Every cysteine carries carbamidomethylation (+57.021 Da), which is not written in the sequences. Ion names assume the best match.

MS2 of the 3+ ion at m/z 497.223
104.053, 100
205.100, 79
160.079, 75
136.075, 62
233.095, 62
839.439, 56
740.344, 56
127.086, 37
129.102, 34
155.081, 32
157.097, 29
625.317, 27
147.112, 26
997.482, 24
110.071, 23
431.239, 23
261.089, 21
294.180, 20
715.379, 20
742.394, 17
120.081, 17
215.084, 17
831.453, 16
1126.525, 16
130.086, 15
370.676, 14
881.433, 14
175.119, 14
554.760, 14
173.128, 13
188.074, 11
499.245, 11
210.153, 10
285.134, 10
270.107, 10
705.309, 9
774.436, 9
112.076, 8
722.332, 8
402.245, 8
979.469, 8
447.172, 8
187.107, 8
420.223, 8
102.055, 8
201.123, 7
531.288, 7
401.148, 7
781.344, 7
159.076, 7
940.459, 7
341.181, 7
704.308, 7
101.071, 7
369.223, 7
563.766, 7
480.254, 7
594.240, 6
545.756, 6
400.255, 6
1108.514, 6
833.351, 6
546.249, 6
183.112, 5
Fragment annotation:
147.112 → y1+ +K
294.180 → y2+ +F
431.239 → y3+ +H
625.317 → y5+ +GH
740.344 → y6+ +N[+0.9840]
370.676 → y6++
940.459 → y8+ +TV
997.482 → y9+ +G
499.245 → y9++
1126.525 → y10+ +E
563.766 → y10++
233.095 → b2+ +MT
129.102 → y1-H2O+
130.086 → y1-NH3+
979.469 → y9-H2O+
1108.514 → y10-H2O+
554.760 → y10-H2O++
215.084 → b2-H2O+
205.100 → a2+
159.076 → internal GT
173.128 → internal TV-CO
183.112 → internal TV-H2O
201.123 → internal TV
261.089 → internal ME
285.134 → internal HF
447.172 → internal N[+0.9840]GHH
102.055 → immonium E
104.053 → immonium M
110.071 → immonium H
120.081 → immonium F
Rank 1: MTMEGTVN[+0.9840]GHHFK (prob. 0.99)
Modified residues: deamidation on N8
Elemental formula: C63H96N18O20S2
Calculated mass: 1488.6490 Da
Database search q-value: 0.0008
Neutral mass: 1488.647 Da
Residues whose order the peaks leave open: M1-T2, T6-V7, G9-H10

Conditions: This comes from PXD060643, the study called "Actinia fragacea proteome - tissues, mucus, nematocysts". Sample origin: Actinia fragacea. Recorded for this sample: extract: SDT buffer protein extract, trypsin digest. Proteolysis was carried out with trypsin. Note that the data were acquired on Q Exactive HF with HCD fragmentation.